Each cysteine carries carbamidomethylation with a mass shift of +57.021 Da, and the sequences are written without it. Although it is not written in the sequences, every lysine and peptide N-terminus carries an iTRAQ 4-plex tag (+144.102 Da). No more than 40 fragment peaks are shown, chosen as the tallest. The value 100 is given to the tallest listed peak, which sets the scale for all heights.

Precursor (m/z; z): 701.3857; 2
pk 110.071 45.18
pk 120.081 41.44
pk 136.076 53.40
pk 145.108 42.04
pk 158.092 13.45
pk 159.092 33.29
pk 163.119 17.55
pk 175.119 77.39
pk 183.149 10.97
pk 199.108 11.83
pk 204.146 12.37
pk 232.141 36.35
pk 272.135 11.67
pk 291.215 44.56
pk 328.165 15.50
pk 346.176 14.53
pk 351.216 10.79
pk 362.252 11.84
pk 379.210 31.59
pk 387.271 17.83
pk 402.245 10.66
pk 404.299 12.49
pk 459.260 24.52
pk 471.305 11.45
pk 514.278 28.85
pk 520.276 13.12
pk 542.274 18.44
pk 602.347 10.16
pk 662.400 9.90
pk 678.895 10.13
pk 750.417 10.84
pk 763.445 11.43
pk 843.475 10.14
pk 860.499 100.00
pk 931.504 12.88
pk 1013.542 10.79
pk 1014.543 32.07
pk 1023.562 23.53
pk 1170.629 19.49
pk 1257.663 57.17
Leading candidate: SFYPTFLINR [firm]
Mass error: -0.4 ppm
Bonds covered: 7 of 9
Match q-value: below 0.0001
Protein match: Flavin-containing monooxygenase (Gm4846, B2RWH8)
Protein positions: 246-255
Neutral mass: 1400.757 Da
Order not fixed by the main ion series: F6-L7, I8-N9
Peak assignments:
120.081 Imm-F
136.076 Imm-Y
145.108 cleaved tag
158.092 y1-NH3
175.119 y1
199.108 internal PT
204.146 a1
232.141 b1
272.135 y2-NH3
328.165 internal PTF-H2O
346.176 internal PTF
351.216 a2
379.210 b2
402.245 y3
459.260 internal PTFL
514.278 a3
542.274 b3
662.400 y5
763.445 y6
843.475 y7-NH3
860.499 y7
1023.562 y8
1170.629 y9

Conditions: Derived from Mus musculus. For digestion, trypsin was used. Instrument: Q Exactive.